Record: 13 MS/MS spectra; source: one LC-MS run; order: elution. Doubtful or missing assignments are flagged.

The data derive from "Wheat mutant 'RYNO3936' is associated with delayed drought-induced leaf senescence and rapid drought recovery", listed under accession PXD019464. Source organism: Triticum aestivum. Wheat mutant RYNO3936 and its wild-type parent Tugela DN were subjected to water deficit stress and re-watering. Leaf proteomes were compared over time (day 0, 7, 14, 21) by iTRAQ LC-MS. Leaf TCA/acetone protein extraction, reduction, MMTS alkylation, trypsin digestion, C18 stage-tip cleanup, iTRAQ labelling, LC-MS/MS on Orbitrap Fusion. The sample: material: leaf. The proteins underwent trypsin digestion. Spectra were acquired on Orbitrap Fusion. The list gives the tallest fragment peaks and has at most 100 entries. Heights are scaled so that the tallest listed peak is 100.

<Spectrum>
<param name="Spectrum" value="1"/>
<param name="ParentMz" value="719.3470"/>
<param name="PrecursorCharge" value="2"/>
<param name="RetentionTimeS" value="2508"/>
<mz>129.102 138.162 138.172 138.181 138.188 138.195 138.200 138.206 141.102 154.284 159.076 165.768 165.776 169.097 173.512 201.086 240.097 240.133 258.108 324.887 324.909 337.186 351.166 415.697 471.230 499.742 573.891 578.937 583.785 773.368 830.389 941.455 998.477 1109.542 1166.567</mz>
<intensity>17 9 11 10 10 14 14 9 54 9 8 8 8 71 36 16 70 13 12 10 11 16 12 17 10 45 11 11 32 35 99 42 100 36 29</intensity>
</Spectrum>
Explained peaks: 830.389 [y7], 415.697 [y7++], 998.477 [y9], 499.742 [y9++], 1166.567 [y11], 583.785 [y11++], 201.086 [b2], 129.102 [y1-H2O], 351.166 [b4-H2O], 240.133 [internal AAP], 337.186 [internal APAP]
Proposed sequence: EAAPAPAPAAE[Carbamidomethyl]EEK (0.15); EAAPAPAPAAEE[Carbamidomethyl]EK (0.15); EAAPAPAPAAEEE[Carbamidomethyl]K (0.10)
These differ only in where the modification sits.

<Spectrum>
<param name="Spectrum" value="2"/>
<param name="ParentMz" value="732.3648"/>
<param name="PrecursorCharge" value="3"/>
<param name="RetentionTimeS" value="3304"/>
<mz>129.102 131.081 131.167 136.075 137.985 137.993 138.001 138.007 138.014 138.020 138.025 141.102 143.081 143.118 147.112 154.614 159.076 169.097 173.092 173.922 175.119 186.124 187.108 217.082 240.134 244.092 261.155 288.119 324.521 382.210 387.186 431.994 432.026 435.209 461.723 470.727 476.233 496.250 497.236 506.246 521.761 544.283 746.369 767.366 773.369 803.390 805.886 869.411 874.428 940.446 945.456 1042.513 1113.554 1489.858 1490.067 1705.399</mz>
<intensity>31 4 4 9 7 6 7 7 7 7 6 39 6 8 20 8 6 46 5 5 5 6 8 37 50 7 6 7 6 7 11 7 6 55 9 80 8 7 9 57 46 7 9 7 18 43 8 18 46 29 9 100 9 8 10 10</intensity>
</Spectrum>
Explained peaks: 147.112 [y1], 476.233 [y4], 746.369 [y8], 803.390 [y9], 874.428 [y10], 945.456 [y11], 1042.513 [y12], 521.761 [y12++], 1113.554 [y13], 187.108 [b2], 869.411 [b12], 940.446 [b13], 129.102 [y1-H2O], 387.186 [y3-H2O], 169.097 [b2-H2O], 240.134 [internal APA], 382.210 [internal PAAAA]
Proposed sequence: SVGSGGGGAPAAAAAAPAAGGAAAAEEK (0.90)
Mass error: +5.1 ppm; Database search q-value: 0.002; From protein: 60S acidic ribosomal protein P1 (CFC21_098223, A0A3B6RH62); Cleavage: one end was not made by the enzyme

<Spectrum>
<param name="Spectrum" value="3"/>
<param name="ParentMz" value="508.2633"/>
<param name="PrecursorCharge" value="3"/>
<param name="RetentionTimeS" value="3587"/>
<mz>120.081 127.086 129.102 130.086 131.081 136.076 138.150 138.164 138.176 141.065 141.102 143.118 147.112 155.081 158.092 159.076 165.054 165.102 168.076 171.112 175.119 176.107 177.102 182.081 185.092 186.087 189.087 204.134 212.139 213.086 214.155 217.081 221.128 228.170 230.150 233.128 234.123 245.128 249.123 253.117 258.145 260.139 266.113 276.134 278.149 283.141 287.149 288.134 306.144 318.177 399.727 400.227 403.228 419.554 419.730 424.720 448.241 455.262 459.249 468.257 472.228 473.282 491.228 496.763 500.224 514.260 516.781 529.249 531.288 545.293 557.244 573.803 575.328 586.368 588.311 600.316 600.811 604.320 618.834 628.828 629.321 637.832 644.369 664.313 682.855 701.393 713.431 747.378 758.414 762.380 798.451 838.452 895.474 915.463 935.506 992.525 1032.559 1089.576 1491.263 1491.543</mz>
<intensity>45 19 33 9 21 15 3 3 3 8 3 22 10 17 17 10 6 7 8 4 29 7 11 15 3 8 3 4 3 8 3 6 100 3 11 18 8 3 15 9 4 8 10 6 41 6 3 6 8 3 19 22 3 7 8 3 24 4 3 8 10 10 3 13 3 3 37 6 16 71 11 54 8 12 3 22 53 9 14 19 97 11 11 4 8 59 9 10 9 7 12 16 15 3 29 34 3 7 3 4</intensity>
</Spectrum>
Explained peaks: 175.119 [y1], 403.228 [y3], 531.288 [y4], 644.369 [y5], 701.393 [y6], 838.452 [y7], 419.730 [y7++], 935.506 [y8], 468.257 [y8++], 1032.559 [y9], 516.781 [y9++], 1089.576 [y10], 545.293 [y10++], 682.855 [y12++], 159.076 [b1], 306.144 [b2], 491.228 [b4], 158.092 [y1-NH3], 514.260 [y4-NH3], 459.249 [y8-H2O++], 600.316 [y11-H2O++], 600.811 [y11-NH3++], 288.134 [b2-H2O], 131.081 [a1], 278.149 [a2], 283.141 [internal QGP], 120.081 [imm F]
Proposed sequence: [Carbamidomethyl]-TFQGPPHGIQVER (0.85)
Mass error: -0.5 ppm; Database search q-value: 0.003

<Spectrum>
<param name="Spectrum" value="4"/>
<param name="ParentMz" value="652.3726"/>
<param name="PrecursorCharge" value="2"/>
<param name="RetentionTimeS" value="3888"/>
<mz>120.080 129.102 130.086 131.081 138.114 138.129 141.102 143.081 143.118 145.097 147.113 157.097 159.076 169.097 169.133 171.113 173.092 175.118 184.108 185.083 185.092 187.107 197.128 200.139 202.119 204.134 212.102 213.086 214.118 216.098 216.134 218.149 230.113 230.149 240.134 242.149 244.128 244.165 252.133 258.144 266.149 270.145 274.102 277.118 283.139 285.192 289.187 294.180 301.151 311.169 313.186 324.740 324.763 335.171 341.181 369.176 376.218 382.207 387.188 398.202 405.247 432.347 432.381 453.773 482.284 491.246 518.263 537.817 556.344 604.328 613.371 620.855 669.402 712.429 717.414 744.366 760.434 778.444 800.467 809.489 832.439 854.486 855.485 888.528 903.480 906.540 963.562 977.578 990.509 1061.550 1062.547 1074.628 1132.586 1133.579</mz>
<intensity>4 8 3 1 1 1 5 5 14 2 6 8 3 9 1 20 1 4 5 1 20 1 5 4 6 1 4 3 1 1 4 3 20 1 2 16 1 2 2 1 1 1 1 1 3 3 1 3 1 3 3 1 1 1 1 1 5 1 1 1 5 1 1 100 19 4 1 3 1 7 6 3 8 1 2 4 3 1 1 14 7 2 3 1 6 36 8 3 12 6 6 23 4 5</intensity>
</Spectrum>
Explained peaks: 147.113 [y1], 218.149 [y2], 556.344 [y6], 613.371 [y7], 712.429 [y8], 809.489 [y9], 405.247 [y9++], 906.540 [y10], 453.773 [y10++], 977.578 [y11], 1074.628 [y12], 537.817 [y12++], 230.113 [b2], 398.202 [b4], 129.102 [y1-H2O], 130.086 [y1-NH3], 200.139 [y2-H2O], 258.144 [y3-NH3], 212.102 [b2-H2O], 202.119 [a2], 141.102 [internal PA-CO], 143.118 [internal LG-CO], 157.097 [internal VG], 169.097 [internal PA], 169.133 [internal PV-CO], 171.113 [internal LG], 197.128 [internal PV], 242.149 [internal ALG], 252.133 [internal TPA-H2O], 266.149 [internal PAP], 270.145 [internal TPA], 294.180 [internal PPV], 313.186 [internal ALGA]
Proposed sequence: [Carbamidomethyl]-ATPAPPVGPALGAK (0.70)

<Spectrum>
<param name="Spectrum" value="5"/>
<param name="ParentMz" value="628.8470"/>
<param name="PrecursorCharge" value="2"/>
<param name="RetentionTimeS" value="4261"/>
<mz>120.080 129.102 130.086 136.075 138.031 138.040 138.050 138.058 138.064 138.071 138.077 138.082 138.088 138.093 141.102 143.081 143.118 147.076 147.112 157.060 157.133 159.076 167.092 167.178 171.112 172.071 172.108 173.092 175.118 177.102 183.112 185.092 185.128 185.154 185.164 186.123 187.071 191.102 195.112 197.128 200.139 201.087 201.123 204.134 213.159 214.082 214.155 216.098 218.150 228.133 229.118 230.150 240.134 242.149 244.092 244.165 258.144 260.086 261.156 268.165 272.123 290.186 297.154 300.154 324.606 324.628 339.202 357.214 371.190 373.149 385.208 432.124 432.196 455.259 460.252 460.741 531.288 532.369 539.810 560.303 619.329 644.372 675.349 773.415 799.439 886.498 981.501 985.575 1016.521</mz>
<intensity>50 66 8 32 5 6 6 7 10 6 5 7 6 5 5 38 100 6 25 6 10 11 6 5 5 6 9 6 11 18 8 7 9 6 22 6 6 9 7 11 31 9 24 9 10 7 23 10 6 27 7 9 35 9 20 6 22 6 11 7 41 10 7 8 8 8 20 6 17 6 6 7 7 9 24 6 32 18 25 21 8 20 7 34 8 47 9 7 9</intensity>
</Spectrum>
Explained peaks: 147.112 [y1], 218.150 [y2], 460.252 [y5], 531.288 [y6], 644.372 [y7], 773.415 [y8], 886.498 [y9], 985.575 [y10], 143.081 [b2], 272.123 [b3], 371.190 [b4], 129.102 [y1-H2O], 130.086 [y1-NH3], 200.139 [y2-H2O], 201.123 [y2-NH3], 242.149 [internal LAG], 300.154 [internal AEV]
Proposed sequence: AAEVLELAGNAAK (0.99)
Mass error: +1.8 ppm; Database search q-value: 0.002; Cleavage: one end was not made by the enzyme

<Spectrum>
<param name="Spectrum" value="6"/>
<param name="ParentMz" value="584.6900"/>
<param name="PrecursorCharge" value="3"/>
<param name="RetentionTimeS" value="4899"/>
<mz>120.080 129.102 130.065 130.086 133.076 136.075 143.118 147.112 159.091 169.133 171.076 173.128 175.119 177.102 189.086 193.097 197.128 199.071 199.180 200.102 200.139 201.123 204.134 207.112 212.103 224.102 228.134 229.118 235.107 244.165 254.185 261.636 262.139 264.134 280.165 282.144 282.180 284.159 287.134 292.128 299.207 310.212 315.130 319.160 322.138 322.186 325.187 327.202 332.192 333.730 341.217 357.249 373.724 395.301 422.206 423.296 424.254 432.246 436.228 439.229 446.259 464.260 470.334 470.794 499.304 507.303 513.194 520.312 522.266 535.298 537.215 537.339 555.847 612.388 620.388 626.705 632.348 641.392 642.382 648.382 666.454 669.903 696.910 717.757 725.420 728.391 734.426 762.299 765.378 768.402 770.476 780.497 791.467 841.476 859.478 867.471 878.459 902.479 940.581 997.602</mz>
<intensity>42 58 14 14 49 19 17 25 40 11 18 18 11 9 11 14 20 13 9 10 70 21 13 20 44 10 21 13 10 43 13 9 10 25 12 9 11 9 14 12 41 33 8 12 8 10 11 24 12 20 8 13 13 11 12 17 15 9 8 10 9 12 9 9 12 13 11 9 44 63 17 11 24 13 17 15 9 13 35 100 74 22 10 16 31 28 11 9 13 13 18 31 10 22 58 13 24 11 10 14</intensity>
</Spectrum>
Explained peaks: 147.112 [y1], 244.165 [y2], 357.249 [y3], 470.334 [y4], 666.454 [y6], 333.730 [y6++], 780.497 [y7], 322.186 [b3], 436.228 [b5], 535.298 [b6], 648.382 [b7], 859.478 [b9], 129.102 [y1-H2O], 130.086 [y1-NH3], 507.303 [a6], 620.388 [a7], 310.212 [internal VIP], 325.187 [internal IPN], 327.202 [internal GGVI], 423.296 [internal PVLL], 424.254 [internal VIPN], 439.229 [internal PNIN]
Proposed sequence: IAHGGVIPNINPVLLPK (0.50); IAHGGVLPNINPVLLPK (0.50)
Leucine and isoleucine cannot be told apart here.

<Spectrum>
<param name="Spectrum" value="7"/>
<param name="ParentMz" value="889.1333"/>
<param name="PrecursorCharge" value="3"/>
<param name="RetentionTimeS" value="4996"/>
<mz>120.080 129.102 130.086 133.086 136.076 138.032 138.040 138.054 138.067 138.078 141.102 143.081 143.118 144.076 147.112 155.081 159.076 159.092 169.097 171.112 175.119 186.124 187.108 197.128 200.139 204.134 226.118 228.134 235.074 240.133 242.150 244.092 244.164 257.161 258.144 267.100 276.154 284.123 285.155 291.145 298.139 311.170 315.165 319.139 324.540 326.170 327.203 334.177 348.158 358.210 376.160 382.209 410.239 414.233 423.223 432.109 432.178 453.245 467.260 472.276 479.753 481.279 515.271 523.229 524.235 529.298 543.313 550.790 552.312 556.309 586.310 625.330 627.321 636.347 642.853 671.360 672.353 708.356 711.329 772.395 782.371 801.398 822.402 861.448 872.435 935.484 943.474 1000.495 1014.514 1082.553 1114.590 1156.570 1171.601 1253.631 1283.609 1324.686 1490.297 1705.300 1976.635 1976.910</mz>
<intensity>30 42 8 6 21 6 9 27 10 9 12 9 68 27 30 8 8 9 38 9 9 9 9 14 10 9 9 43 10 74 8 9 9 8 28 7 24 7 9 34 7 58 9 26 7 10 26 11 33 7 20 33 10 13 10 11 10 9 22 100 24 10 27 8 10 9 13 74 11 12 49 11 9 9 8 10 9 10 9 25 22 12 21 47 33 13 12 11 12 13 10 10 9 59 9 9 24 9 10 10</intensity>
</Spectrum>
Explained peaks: 147.112 [y1], 276.154 [y2], 472.276 [y4], 543.313 [y5], 672.353 [y6], 801.398 [y7], 872.435 [y8], 943.474 [y9], 1014.514 [y10], 1156.570 [y12], 1253.631 [y13], 627.321 [y13++], 1324.686 [y14], 171.112 [b1], 228.134 [b2], 327.203 [b3], 414.233 [b4], 556.309 [b6], 861.448 [b9], 1171.601 [b13], 129.102 [y1-H2O], 130.086 [y1-NH3], 258.144 [y2-H2O], 467.260 [b5-H2O], 625.330 [b7-H2O], 772.395 [b8-H2O], 1082.553 [b12-H2O], 143.118 [a1], 200.139 [a2], 240.133 [internal APA], 242.150 [internal AAV], 285.155 [internal AAAA], 298.139 [internal EAP], 311.170 [internal APAA], 315.165 [internal GVSA], 326.170 [internal PVE], 382.209 [internal PAAAA], 410.239 [internal PAAAV], 453.245 [internal PAAAAA], 481.279 [internal PAAAVA], 120.080 [imm F]
Proposed sequence: [Carbamidomethyl]-LGVSAASFAPAAAVAAPAAAAAEEAPVEK (0.85)
Mass error: +0.8 ppm; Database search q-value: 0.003

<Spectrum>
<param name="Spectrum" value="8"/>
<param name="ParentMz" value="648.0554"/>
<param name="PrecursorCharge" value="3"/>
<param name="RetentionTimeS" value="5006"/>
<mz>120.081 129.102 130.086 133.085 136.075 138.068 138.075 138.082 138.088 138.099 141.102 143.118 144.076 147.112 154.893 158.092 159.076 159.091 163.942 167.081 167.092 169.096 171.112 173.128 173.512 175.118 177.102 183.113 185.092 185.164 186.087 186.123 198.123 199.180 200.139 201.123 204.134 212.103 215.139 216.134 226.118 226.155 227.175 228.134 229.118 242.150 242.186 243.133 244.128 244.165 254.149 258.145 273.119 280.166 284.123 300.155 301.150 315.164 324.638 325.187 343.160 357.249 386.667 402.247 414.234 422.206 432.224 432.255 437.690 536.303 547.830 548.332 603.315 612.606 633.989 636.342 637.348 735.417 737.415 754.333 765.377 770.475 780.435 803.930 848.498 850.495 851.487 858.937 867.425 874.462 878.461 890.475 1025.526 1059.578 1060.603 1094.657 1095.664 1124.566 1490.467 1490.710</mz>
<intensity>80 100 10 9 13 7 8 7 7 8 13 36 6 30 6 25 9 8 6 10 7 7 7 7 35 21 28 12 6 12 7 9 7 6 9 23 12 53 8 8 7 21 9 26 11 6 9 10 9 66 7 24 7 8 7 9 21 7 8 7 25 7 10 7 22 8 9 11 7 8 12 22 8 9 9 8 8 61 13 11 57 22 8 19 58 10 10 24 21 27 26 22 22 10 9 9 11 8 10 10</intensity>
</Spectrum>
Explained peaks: 147.112 [y1], 244.165 [y2], 357.249 [y3], 770.475 [y7], 1094.657 [y10], 547.830 [y10++], 201.123 [b2], 636.342 [b7], 735.417 [b8], 848.498 [b9], 129.102 [y1-H2O], 130.086 [y1-NH3], 226.155 [y2-H2O], 183.113 [b2-H2O], 173.128 [a2], 301.150 [internal NSV], 315.164 [internal INS], 325.187 [internal IPN], 414.234 [internal INSV], 1095.664 [y10 iso1]
Proposed sequence: VTIAHGGVIPNINSVLLPK (0.99)
Mass error: +1.7 ppm; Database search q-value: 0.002; Cleavage: one end was not made by the enzyme

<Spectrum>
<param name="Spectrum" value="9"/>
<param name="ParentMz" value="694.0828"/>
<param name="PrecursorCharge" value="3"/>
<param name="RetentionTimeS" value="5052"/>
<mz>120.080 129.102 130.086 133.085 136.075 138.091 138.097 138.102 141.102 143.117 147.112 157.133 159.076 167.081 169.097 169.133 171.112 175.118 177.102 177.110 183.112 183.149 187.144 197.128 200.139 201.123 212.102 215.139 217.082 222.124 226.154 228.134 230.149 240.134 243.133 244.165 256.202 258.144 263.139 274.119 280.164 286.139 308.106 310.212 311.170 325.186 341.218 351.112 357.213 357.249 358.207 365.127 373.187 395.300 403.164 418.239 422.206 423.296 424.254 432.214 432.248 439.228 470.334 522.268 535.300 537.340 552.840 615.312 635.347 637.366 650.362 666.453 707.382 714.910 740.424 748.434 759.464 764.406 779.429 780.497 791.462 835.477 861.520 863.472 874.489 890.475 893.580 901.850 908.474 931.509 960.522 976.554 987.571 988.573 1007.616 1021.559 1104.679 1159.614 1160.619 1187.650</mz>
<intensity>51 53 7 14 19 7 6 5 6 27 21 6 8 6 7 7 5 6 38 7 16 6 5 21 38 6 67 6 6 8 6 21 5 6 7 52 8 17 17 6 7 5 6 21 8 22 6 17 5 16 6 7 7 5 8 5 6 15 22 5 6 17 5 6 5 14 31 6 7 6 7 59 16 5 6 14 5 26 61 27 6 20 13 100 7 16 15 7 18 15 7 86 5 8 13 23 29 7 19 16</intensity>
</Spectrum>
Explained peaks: 147.112 [y1], 244.165 [y2], 357.249 [y3], 470.334 [y4], 666.453 [y6], 780.497 [y7], 893.580 [y8], 1007.616 [y9], 1104.679 [y10], 552.840 [y10++], 228.134 [b3], 650.362 [b7], 707.382 [b8], 764.406 [b9], 863.472 [b10], 976.554 [b11], 1187.650 [b13], 129.102 [y1-H2O], 130.086 [y1-NH3], 226.154 [y2-H2O], 311.170 [b4-H2O], 424.254 [b5-H2O], 200.139 [a3], 835.477 [a10], 240.134 [internal GVT-H2O], 258.144 [internal GVT], 310.212 [internal VIP], 325.186 [internal IPN], 423.296 [internal PVLL], 439.228 [internal PNIN], 635.347 [internal PNINPV]
Proposed sequence: AGVTIAHGGVIPNINPVLLPK (0.50); AGVTIAHGGVLPNINPVLLPK (0.50)
Leucine and isoleucine cannot be told apart here.

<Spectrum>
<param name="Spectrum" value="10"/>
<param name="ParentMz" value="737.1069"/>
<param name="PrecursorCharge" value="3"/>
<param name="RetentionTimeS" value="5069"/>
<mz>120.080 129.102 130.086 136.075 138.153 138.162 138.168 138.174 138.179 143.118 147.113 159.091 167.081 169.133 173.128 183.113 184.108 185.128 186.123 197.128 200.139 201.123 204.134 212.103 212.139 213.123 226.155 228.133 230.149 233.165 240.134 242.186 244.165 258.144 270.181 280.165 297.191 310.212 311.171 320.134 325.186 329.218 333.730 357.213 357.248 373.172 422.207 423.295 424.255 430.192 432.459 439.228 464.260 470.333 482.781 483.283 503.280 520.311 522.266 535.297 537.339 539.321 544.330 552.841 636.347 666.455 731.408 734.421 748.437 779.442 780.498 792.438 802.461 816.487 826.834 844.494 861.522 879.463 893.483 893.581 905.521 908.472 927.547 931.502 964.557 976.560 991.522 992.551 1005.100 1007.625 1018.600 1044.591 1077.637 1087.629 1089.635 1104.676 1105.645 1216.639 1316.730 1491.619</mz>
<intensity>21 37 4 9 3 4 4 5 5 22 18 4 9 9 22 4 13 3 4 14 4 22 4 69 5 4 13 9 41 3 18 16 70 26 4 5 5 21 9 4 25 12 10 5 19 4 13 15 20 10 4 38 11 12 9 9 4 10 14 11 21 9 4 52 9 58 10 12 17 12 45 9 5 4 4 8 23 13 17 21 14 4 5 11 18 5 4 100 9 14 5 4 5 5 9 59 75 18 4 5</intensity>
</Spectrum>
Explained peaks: 147.113 [y1], 244.165 [y2], 357.248 [y3], 470.333 [y4], 666.455 [y6], 333.730 [y6++], 780.498 [y7], 893.581 [y8], 1007.625 [y9], 1104.676 [y10], 552.841 [y10++], 1005.100 [y20++], 201.123 [b2], 258.144 [b3], 357.213 [b4], 779.442 [b8], 893.483 [b10], 992.551 [b11], 1105.645 [b12], 1316.730 [b14], 129.102 [y1-H2O], 130.086 [y1-NH3], 226.155 [y2-H2O], 544.330 [y10-NH3++], 183.113 [b2-H2O], 240.134 [b3-H2O], 1087.629 [b12-H2O], 173.128 [a2], 230.149 [a3], 329.218 [a4], 964.557 [a11], 1077.637 [a12], 169.133 [internal PV-CO], 184.108 [internal PN-CO], 185.128 [internal IA], 197.128 [internal PV], 200.139 [internal NI-CO], 212.103 [internal PN], 228.133 [internal NI], 270.181 [internal GVI], 310.212 [internal VIP], 311.171 [internal NPV], 325.186 [internal IPN], 423.295 [internal PVLL], 424.255 [internal VIPN], 439.228 [internal PNIN]
Proposed sequence: LSGVTIAHGGVIPNINPVLLPK (0.99)
Mass error: -0.2 ppm; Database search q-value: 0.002; Cleavage: one end was not made by the enzyme

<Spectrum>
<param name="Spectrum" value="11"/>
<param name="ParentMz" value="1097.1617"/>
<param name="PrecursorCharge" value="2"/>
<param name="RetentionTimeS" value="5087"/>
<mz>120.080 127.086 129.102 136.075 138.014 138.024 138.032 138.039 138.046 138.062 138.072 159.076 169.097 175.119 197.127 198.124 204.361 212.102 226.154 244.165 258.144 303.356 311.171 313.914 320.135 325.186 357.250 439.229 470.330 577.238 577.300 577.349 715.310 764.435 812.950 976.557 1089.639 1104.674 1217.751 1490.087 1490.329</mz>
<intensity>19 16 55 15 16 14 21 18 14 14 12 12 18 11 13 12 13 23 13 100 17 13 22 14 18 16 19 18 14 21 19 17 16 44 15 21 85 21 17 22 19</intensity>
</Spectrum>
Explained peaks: 244.165 [y2], 357.250 [y3], 470.330 [y4], 1104.674 [y10], 1217.751 [y11], 976.557 [b11], 1089.639 [b12], 764.435 [b16++], 812.950 [b17++], 129.102 [y1-H2O], 226.154 [y2-H2O], 258.144 [internal GVT], 311.171 [internal NPV], 325.186 [internal IPN], 439.229 [internal PNIN]
Proposed sequence: LAGVTIAHGGVIPNINPVLLPK (0.45); LAGVTIAHGGVLPNINPVLLPK (0.45)
Leucine and isoleucine cannot be told apart here.

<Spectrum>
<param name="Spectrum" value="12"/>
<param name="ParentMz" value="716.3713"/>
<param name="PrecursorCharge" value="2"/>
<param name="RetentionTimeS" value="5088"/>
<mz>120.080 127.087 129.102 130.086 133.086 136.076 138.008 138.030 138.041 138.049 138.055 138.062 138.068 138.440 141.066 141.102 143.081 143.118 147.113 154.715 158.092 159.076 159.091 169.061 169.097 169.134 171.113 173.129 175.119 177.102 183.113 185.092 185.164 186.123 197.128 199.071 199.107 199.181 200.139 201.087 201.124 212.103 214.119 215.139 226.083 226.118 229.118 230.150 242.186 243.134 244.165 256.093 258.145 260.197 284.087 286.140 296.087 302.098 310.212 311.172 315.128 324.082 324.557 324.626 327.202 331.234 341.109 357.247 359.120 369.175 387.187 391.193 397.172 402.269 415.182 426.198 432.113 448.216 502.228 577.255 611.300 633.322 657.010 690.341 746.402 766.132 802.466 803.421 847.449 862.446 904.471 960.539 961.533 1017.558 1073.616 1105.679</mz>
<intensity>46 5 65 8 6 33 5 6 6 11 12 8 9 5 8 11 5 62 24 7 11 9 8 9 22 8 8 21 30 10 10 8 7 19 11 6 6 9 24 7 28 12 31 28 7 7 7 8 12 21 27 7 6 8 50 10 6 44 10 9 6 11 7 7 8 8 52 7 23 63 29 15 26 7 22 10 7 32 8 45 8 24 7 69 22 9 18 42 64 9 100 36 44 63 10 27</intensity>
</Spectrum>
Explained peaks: 175.119 [y1], 448.216 [y3], 577.255 [y4], 690.341 [y5], 803.421 [y6], 904.471 [y7], 1017.558 [y8], 302.098 [b3], 415.182 [b4], 158.092 [y1-NH3], 169.061 [b2-H2O], 284.087 [b3-H2O], 397.172 [b4-H2O], 611.300 [b6-H2O], 159.076 [a2], 387.187 [a4], 286.140 [internal GDI]
Proposed sequence: EGDILTLLESE[Carbamidomethyl]R (0.35); EGDILTLLE[Carbamidomethyl]SER (0.35)
These differ only in where the modification sits.

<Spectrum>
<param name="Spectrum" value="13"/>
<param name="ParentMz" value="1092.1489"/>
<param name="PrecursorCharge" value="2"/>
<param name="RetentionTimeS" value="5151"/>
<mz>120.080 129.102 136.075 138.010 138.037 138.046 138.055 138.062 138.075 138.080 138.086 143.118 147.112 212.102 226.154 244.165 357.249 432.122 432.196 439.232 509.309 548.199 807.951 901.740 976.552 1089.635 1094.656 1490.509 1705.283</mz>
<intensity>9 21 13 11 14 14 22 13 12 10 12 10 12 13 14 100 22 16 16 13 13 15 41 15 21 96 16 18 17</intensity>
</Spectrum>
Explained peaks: 147.112 [y1], 244.165 [y2], 357.249 [y3], 1094.656 [y10], 976.552 [b11], 1089.635 [b12], 807.951 [b17++], 129.102 [y1-H2O], 226.154 [y2-H2O], 212.102 [internal PN], 439.232 [internal PNIN]
Proposed sequence: LAGVTIAHGGVIPNINSVLLPK (0.90)
Mass error: -0.2 ppm; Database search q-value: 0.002; Cleavage: one end was not made by the enzyme